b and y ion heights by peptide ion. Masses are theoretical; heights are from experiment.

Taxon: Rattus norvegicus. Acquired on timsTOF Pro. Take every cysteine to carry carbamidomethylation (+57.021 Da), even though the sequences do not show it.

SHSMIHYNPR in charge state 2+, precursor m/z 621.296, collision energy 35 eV
225.098 = 66.7 b2;
443.171 = 64.0 b4;
556.255 = 87.4 b5;
686.337 = 100.0 y5;
799.421 = 8.1 y6;
856.377 = 8.1 b7;
930.461 = 45.9 y7;
1017.493 = 62.2 y8

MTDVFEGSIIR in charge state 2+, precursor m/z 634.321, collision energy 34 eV
233.095 = 100.0 b2;
288.203 = 78.8 y2;
348.122 = 84.7 b3;
447.191 = 61.2 b4;
545.341 = 40.0 y5;
594.259 = 87.1 b5;
674.383 = 84.7 y6;
821.452 = 68.2 y7;
920.520 = 70.6 y8;
980.439 = 10.6 b9;
1035.547 = 42.4 y9;
1136.595 = 50.6 y10

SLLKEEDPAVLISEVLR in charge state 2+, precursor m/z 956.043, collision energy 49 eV
314.207 = 65.3 b3;
571.345 = 21.5 b5;
603.346 = 79.3 y5;
700.388 = 39.7 b6;
716.430 = 81.0 y6;
815.415 = 100.0 b7;
829.514 = 68.6 y7;
928.583 = 43.0 y8;
983.504 = 55.4 b9;
1096.672 = 69.4 y10;
1195.657 = 43.8 b11;
1211.699 = 33.1 y11;
1340.742 = 33.1 y12;
1469.785 = 21.5 y13;
1524.816 = 15.7 b14

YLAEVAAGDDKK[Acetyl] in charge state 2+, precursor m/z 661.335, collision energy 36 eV
277.155 = 38.9 b2;
317.218 = 36.5 y2;
348.192 = 37.3 b3;
432.245 = 39.7 y3;
477.234 = 40.2 b4;
547.272 = 22.9 y4;
576.303 = 20.9 b5;
604.294 = 70.1 y5;
647.340 = 36.1 b6;
675.331 = 72.6 y6;
718.377 = 11.9 b7;
746.368 = 100.0 y7;
845.436 = 55.8 y8;
974.479 = 50.0 y9;
1005.452 = 18.8 b10;
1045.516 = 69.2 y10;
1133.547 = 20.9 b11;
1158.600 = 41.4 y11

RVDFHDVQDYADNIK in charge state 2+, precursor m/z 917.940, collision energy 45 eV
371.204 = 100.0 b3;
374.240 = 49.7 y3;
655.331 = 48.3 b5;
770.358 = 38.9 b6;
869.426 = 29.5 b7;
966.453 = 53.0 y8;
1065.521 = 34.9 y9;
1112.512 = 24.8 b9;
1346.612 = 28.9 b11

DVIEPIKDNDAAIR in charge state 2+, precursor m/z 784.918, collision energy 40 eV
215.103 = 44.0 b2;
328.187 = 52.2 b3;
430.277 = 30.2 y4;
457.229 = 44.0 b4;
659.347 = 83.0 y6;
774.374 = 100.0 y7;
902.469 = 31.4 y8;
910.488 = 51.6 b8;
1015.553 = 26.4 y9;
1112.606 = 33.3 y10;
1139.558 = 25.1 b10;
1241.648 = 26.4 y11;
1354.733 = 27.7 y12

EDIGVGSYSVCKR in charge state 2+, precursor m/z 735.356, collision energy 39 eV
245.077 = 56.5 b2;
358.161 = 48.1 b3;
415.182 = 100.0 b4;
463.245 = 54.6 y3;
514.251 = 87.1 b5;
562.313 = 62.1 y4;
571.272 = 53.7 b6;
649.345 = 100.0 y5;
658.304 = 51.9 b7;
812.408 = 71.3 y6;
899.440 = 99.1 y7;
956.462 = 98.1 y8;
1055.530 = 13.9 y9;
1112.552 = 50.9 y10

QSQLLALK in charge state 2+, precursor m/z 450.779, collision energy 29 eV
260.197 = 53.3 y2;
331.234 = 100.0 y3;
444.318 = 59.0 y4;
457.241 = 47.5 b4;
557.402 = 54.1 y5;
685.461 = 60.6 y6;
772.493 = 70.5 y7

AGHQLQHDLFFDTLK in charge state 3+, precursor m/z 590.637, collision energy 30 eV
266.125 = 59.6 b3;
394.183 = 39.5 b4;
444.210 = 74.3 b8(2+);
500.752 = 100.0 b9(2+);
507.267 = 55.0 b5;
568.293 = 61.5 y9(2+);
574.286 = 49.5 b10(2+);
623.340 = 66.1 y5;
635.326 = 49.5 b6;
755.857 = 39.5 b13(2+);
770.408 = 67.9 y6;
821.423 = 47.7 y13(2+);
883.492 = 63.3 y7;
887.412 = 41.3 b8;
998.519 = 46.8 y8;
1135.578 = 44.9 y9;
1147.564 = 30.3 b10

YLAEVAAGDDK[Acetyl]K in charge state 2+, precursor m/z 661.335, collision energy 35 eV
277.155 = 32.9 b2;
317.218 = 47.6 y2;
348.192 = 31.0 b3;
432.245 = 31.7 y3;
477.234 = 36.5 b4;
547.272 = 42.5 y4;
576.303 = 42.8 b5;
604.294 = 82.1 y5;
647.340 = 23.4 b6;
675.331 = 96.8 y6;
718.377 = 37.3 b7;
746.368 = 100.0 y7;
845.436 = 62.3 y8;
974.479 = 37.7 y9;
1045.516 = 47.2 y10;
1158.600 = 21.0 y11;
1175.558 = 4.4 b11

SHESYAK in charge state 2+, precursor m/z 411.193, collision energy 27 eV
218.150 = 100.0 y2;
354.141 = 70.5 b3;
381.213 = 68.2 y3;
441.173 = 65.9 b4;
597.288 = 61.4 y5;
604.236 = 30.3 b5

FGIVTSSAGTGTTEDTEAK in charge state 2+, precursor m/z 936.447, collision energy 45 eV
318.181 = 100.0 b3;
417.250 = 57.7 b4;
448.240 = 59.3 y4;
563.267 = 40.6 y5;
605.329 = 66.7 b6;
692.310 = 32.5 y6;
763.398 = 35.8 b8;
793.357 = 41.5 y7;
894.405 = 35.8 y8;
951.427 = 56.1 y9;
1052.474 = 21.1 y10;
1109.496 = 8.1 y11;
1180.533 = 39.0 y12;
1267.565 = 7.3 y13;
1354.597 = 46.3 y14;
1455.645 = 59.3 y15;
1554.713 = 43.1 y16

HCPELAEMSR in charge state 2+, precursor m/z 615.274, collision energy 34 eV
298.097 = 58.3 b2;
593.271 = 43.7 y5;
706.355 = 63.1 y6;
835.398 = 50.5 y7;
932.451 = 100.0 y8;
1092.481 = 22.3 y9

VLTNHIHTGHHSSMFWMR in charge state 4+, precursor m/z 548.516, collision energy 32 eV
306.159 = 59.2 y2;
541.239 = 47.7 y8(2+);
609.768 = 13.8 y9(2+);
639.307 = 33.3 y4;
757.332 = 100.0 y12(2+);
770.348 = 40.2 y5;
813.874 = 48.9 y13(2+);
857.380 = 24.7 y6;
882.404 = 39.6 y14(2+);
944.412 = 54.6 y7;
1275.551 = 25.9 y10